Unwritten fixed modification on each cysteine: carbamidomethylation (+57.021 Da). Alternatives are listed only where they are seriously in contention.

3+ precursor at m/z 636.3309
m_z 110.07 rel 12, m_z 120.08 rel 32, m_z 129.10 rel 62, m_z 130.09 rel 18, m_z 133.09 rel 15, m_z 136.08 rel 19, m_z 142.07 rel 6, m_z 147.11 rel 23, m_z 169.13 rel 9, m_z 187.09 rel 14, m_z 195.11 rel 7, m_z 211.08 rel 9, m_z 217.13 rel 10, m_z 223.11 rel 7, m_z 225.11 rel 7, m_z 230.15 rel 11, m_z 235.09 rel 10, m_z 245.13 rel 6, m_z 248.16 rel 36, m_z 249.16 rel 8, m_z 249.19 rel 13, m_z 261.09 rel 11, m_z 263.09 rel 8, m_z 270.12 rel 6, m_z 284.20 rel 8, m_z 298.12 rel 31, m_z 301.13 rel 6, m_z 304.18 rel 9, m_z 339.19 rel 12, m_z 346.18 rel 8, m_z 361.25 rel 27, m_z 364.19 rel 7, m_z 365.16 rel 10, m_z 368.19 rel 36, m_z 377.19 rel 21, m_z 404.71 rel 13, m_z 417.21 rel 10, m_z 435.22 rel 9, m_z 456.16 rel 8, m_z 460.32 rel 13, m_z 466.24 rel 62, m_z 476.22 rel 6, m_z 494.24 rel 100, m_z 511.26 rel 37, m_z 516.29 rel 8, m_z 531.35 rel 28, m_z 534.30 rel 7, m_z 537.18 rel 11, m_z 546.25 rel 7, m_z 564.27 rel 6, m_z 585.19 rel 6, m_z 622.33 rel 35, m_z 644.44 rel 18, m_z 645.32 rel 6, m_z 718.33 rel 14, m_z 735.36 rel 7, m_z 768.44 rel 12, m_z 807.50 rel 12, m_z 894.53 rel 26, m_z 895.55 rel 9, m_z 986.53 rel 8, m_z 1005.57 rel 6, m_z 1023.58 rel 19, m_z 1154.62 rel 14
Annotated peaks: y1 147.11 | y2 248.16 | y3 361.25 | y4 460.32 | y5 531.35 | y6 644.44 | y7 807.50 | y8 894.53 | y9 1023.58 | y10 1154.62 | b2 211.08 | b3 298.12 | b5 494.24 | b6 622.33 | b7 2+ 377.19 | y1-H2O 129.10 | y1-NH3 130.09 | y2-H2O 230.15 | y9-H2O 1005.57 | b5-H2O 476.22 | b7-H2O 735.36 | b7-H2O 2+ 368.19 | a3 270.12 | a5 466.24 | internal MM-CO 235.09 | internal ME 261.09 | internal MM 263.09 | internal IAV 284.20 | internal SYI-H2O 346.18 | internal SYI 364.19 | internal SYIA 435.22 | imm. H 110.07 | imm. Y 136.08
Assignment: H[Oxidation]GSPVKMMESYIAVLTK
Match probability: 98%
Intensity explained: 68% | Cleavages seen: 14 of 16 | Residues the ladder does not order: H1-G2, P4-V5

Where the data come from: The biological material was derived from Homo sapiens. The peptides come from proteins digested with trypsin. Fragmentation type: HCD.